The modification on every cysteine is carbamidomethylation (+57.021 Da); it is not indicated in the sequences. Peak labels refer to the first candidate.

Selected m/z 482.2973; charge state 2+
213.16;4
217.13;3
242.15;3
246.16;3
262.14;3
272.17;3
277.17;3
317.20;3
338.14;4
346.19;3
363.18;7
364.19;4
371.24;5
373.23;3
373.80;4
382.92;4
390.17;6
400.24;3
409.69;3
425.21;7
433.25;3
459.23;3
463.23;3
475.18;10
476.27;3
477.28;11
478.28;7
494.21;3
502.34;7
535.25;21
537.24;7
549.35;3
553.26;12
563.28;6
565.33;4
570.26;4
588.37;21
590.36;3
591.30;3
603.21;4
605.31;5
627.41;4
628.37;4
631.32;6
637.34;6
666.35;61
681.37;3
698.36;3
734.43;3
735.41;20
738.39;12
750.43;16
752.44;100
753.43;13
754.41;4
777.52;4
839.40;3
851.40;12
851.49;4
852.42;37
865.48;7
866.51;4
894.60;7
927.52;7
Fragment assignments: 588.37: y5, 213.16: b2
ID: VIYSILQK [moderate, 80%]
Neutral mass: 962.580 Da

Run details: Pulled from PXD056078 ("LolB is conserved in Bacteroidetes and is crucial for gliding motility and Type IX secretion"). The sample analysed here came from Flavobacterium johnsoniae. Outer membrane fractions of Flavobacterium johnsoniae wild type and lolA1 or lolB1 deletion strains grown in rich CYE medium were compared by label-free proteomics. The aim was to see which outer membrane proteins and lipoproteins, especially gliding and Type IX secretion components, depend on LolA1 and LolB1. Proteolytic enzyme: trypsin. The data come from timsTOF Pro.